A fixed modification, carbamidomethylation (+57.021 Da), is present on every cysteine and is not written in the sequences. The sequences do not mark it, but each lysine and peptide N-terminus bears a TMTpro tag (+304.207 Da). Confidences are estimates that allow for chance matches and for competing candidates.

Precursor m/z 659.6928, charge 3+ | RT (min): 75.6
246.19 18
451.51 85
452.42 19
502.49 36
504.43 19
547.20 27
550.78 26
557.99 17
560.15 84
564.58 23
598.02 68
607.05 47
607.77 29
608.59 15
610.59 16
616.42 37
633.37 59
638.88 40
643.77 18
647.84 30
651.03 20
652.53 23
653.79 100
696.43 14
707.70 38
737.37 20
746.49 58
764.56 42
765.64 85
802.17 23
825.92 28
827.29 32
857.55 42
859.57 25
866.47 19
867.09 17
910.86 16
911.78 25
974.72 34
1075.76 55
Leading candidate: YLALHTDLLEEEAR
Conf.: very strong
Theoretical neutral mass: 1976.0539 Da
Bonds covered: 10 of 13
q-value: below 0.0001
From protein: Splicing factor, suppressor of white-apricot homolog (SFSWAP, Q12872)
Organism: Homo sapiens
Measured neutral mass: 1976.057 Da
Explained peaks:
| m/z | ion |
|---|---|
| 246.19 | y2 |
| 502.49 | b6^2 |
| 504.43 | y4 |
| 560.15 | b7^2 |
| 607.05 | y10^2 |
| 607.77 | b8-H2O^2 |
| 616.42 | b8^2 or y5-NH3 |
| 633.37 | y5 |
| 652.53 | b3 |
| 653.79 | parent-H2O^3 |
| 737.37 | b10^2 |
| 746.49 | y6 |
| 765.64 | b4 |
| 802.17 | b11^2 |
| 857.55 | b12-H2O^2 |
| 859.57 | y7 |
| 866.47 | b12^2 |
| 974.72 | y8 |
| 1075.76 | y9 |

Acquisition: The sample originates from Homo sapiens. Experimental condition: strain: Ramos; material: cells. The enzyme used for digestion was trypsin. The data were collected using CID fragmentation. Expect fragment mass errors of up to 0.5 m/z.